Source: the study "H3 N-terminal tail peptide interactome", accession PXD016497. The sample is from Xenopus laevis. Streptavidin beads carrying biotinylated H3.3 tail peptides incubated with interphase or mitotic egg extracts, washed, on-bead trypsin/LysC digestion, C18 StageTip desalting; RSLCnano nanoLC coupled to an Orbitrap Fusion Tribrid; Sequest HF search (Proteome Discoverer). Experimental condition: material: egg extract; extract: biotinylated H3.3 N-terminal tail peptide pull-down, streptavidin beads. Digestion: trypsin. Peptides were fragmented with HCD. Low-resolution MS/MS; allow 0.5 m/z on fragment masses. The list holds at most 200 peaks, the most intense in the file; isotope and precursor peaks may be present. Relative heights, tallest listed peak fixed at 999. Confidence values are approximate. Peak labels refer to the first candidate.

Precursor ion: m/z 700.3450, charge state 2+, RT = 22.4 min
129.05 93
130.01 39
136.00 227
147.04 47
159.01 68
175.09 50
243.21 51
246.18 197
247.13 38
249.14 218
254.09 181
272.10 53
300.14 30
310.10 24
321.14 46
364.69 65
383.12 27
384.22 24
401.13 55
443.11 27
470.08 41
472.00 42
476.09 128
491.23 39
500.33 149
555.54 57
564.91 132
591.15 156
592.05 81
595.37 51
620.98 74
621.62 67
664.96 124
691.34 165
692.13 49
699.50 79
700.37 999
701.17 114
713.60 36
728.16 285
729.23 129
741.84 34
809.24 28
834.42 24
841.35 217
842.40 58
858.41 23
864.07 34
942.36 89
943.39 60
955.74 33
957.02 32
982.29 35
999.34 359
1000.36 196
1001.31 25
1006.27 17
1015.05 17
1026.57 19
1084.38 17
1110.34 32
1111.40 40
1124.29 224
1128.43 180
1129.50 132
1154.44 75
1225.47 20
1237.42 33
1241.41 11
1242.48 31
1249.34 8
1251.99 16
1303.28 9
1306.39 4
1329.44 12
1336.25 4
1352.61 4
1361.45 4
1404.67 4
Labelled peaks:
m/z 999.34: y9
m/z 728.16: y6
m/z 841.35: y7
m/z 246.18: y2
m/z 1000.36: y9 isotope
m/z 254.09: b3-H2O
m/z 1128.43: y10
m/z 691.34: parent-H2O^2+
m/z 591.15: y5
m/z 500.33: y9^2+
m/z 564.91: y10^2+
m/z 1129.50: y10 isotope
m/z 729.23: y6 isotope
m/z 476.09: y4
m/z 664.96: y12^2+
m/z 942.36: y8
m/z 592.05: y5 isotope
m/z 1154.44: b11
m/z 159.01: b2
m/z 364.69: y6^2+
m/z 943.39: y8 isotope
m/z 842.40: y7 isotope
m/z 401.13: b4
m/z 272.10: b3
m/z 175.09: y1
m/z 1111.40: y10-NH3
m/z 491.23: y9-H2O^2+
m/z 982.29: y9-NH3
m/z 1110.34: y10-H2O
m/z 809.24: b8
m/z 383.12: b4-H2O
m/z 1225.47: b12
m/z 1241.41: y11
First choice: ASLEGTLHDTEAR
Chance of being right: 0.99
Modifications: none
Calculated mass: 1398.6739 Da